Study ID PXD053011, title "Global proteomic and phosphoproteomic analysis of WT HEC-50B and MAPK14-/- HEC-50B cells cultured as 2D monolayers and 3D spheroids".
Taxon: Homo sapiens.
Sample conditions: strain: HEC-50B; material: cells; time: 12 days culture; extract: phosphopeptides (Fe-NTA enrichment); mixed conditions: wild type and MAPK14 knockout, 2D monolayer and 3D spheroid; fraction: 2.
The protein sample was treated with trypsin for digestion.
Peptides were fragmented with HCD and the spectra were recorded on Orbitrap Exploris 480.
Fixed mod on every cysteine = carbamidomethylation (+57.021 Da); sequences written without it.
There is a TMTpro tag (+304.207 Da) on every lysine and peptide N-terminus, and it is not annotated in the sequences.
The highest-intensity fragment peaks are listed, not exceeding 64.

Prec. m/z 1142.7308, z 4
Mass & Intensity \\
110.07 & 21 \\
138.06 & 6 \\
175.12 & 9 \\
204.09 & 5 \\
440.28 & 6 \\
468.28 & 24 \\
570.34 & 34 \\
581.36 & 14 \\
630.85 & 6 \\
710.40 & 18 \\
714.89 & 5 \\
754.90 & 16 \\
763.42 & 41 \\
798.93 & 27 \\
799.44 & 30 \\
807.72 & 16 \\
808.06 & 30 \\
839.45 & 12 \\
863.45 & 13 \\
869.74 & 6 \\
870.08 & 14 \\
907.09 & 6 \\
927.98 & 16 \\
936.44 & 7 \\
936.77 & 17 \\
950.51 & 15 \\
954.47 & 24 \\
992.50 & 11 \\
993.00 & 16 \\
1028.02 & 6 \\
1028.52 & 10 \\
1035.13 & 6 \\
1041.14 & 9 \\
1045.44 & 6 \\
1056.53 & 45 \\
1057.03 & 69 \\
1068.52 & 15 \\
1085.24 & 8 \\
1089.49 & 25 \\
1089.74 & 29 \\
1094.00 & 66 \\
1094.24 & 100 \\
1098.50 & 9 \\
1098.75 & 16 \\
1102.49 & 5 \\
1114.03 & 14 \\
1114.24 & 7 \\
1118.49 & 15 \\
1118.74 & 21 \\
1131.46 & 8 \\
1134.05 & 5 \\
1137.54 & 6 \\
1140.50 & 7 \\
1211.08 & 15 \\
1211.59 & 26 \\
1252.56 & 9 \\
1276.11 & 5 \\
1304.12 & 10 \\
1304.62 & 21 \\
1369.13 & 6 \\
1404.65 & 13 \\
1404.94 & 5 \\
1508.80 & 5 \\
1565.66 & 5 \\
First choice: YLEEDNS[+79.9663]DES[+79.9663]DAEGEHGDGAEEEAPPAGPRPGPEPAGLGR - firm, 99%
Calculated monoisotopic mass: 4566.8935 Da
Share of listed intensity explained: 64%
Bond coverage: 22 of 39
From protein: Protein unc-93 homolog B1 (UNC93B1, Q9H1C4)
Protein's organism: Homo sapiens
Precursor neutral mass: 4566.894 Da
Order not shown by the fragments: S7-D11, A12-E13, G14-E15, H16-G17, P26-A27, G28-R30, P31-E34, P35-G39
Matched peaks:
mz,ion
175.12,y1
570.34,y6
950.51,y10
630.85,y13^2
714.89,y15^2
763.42,y16^2
798.93,y17^2
863.45,y18^2
927.98,y19^2
992.50,y20^2
1028.02,y21^2
1056.53,y22^2
1114.03,y23^2
1211.08,y25^2
807.72,y25^3
1304.12,y27^2
869.74,y27^3
936.44,y29^3
468.28,b1
581.36,b2
710.40,b3
839.45,b4
954.47,b5
1068.52,b6
1508.80,y16-17
754.90,y16-17^2
1134.05,y24-17^2
1137.54,b7-98
1252.56,b8-98
440.28,a1
110.07,imm(H)
799.44,y17^2 iso1
808.06,y25^3 iso1
870.08,y27^3 iso1
936.77,y29^3 iso1
993.00,y20^2 iso1
1028.52,y21^2 iso1
1057.03,y22^2 iso1
1211.59,y25^2 iso1
1304.62,y27^2 iso1